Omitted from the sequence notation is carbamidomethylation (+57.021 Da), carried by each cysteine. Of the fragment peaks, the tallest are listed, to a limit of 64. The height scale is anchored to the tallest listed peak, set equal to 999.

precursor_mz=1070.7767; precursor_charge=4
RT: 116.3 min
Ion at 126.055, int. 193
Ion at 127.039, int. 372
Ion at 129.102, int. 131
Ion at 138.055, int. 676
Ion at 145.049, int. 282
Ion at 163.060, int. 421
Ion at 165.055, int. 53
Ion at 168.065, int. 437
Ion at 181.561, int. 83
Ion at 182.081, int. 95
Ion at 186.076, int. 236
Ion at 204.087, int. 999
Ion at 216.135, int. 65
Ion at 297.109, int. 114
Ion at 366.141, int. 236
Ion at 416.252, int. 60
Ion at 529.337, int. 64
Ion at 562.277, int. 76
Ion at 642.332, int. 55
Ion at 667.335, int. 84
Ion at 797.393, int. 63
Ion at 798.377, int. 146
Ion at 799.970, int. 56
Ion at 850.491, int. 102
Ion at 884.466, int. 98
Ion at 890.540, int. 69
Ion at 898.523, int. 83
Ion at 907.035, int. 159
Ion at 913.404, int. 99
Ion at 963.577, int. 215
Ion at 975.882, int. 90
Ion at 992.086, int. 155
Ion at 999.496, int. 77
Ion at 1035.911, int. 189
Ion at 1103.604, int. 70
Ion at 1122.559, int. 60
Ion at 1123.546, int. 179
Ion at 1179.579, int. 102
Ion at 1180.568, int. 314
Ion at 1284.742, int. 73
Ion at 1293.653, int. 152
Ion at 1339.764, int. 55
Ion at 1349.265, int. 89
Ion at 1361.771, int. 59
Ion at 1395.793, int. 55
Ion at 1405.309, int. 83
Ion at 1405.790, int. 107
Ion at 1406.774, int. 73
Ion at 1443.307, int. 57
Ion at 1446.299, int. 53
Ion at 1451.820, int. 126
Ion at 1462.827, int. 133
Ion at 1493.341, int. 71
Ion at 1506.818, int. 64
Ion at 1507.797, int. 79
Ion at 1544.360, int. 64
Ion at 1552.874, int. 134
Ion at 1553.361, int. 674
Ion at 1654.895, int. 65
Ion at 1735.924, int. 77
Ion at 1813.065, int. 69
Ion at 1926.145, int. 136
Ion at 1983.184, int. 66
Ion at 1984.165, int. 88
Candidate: no reliable match
Observed mass: 4279.078 Da

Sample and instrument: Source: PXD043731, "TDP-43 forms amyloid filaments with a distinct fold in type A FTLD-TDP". Sample species: Homo sapiens. Enzymatic digestion was performed using chymotrypsin. Acquisition: HCD on Orbitrap Eclipse.